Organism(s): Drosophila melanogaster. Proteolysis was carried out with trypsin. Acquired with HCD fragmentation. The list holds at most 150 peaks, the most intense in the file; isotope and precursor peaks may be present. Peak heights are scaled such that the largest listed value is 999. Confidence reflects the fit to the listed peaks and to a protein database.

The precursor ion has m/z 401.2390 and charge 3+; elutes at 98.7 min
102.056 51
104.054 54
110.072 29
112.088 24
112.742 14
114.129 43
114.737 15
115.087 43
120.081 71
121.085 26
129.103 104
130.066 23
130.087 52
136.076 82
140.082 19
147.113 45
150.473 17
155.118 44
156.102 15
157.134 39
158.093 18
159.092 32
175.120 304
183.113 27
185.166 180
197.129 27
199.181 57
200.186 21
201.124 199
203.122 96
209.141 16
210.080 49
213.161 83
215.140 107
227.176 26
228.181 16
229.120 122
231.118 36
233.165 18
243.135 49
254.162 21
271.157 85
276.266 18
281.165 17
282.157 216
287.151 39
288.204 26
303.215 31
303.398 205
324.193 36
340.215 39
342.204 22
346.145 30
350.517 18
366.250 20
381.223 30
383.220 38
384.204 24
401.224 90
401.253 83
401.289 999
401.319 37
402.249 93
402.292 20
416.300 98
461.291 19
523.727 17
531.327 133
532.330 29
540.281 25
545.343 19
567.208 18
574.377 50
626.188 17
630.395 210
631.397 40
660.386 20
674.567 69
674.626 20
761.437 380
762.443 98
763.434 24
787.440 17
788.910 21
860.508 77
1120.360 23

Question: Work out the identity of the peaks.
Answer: 175.120: y1, 303.215: y2, 416.300: y3, 531.327: y4, 630.395: y5, 761.437: y6, 381.223: y6 2+, 860.508: y7, 229.120: b2, 342.204: b3, 158.093: y1-NH3, 324.193: b3-H2O, 201.124: a2, 346.145: internal MVD, 102.056: Imm-E, 104.054: Imm-M, 112.088: Imm-R-NH3, 532.330: y4 iso1, 631.397: y5 iso1, 762.443: y6 iso1

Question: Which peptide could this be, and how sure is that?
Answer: {"VELVMVDLKR": "secure, 99%"}

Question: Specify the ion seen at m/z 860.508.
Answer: That peak, m/z 860.508, is y7: the last 7 residues (VMVDLKR), charge 1+.

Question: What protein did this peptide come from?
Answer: Venom dipeptidyl peptidase 4 (ome, A2RVG6), residues 529 to 538.